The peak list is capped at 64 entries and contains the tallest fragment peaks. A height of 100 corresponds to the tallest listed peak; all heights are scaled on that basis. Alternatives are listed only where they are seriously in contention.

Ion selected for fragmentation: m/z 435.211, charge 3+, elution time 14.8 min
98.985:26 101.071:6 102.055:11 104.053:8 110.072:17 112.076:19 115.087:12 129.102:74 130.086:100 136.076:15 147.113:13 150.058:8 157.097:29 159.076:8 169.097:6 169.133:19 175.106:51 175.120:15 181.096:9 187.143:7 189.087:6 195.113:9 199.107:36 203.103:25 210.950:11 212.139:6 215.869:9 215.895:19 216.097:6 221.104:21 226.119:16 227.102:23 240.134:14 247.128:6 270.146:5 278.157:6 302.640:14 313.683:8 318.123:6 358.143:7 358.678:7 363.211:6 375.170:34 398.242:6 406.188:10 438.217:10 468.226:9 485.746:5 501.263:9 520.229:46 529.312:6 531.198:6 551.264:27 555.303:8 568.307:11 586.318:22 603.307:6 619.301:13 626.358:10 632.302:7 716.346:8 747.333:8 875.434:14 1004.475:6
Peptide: TTPEKDEKPQM (firm)
Molecular formula: C54H90N14O21S
Calculated monoisotopic mass: 1302.6126 Da
Matched intensity: 24%
Cleavages seen: 7 of 10
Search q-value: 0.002
Source protein: Chromatin assembly factor 1 subunit b (EmuJ_000461100, A0A068Y5B3)
Cleavage: one end was not made by the enzyme
Peak labels: 175.106 [a2], 375.170 [y3], 551.264 [y9++], 203.103 [b2], 875.434 [y7], 102.055 [E immonium], 438.217 [y7++], 501.263 [int(KDEK)], 747.333 [y6], 150.058 [y1], 104.053 [M immonium], 632.302 [y5], 358.143 [y3-NH3], 1004.475 [y8], 101.071 [Q immonium], 270.146 [b5-H2O++]

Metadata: The sample comes from Echinococcus multilocularis. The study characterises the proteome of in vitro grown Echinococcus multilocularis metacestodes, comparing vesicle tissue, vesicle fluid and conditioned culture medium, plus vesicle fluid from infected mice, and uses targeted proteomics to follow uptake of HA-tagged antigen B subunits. The sample: material: metacestode vesicle tissue; method: nanoLC C18, Q Exactive, data-dependent label-free. The enzyme used for digestion was trypsin. Fragmentation technique: HCD.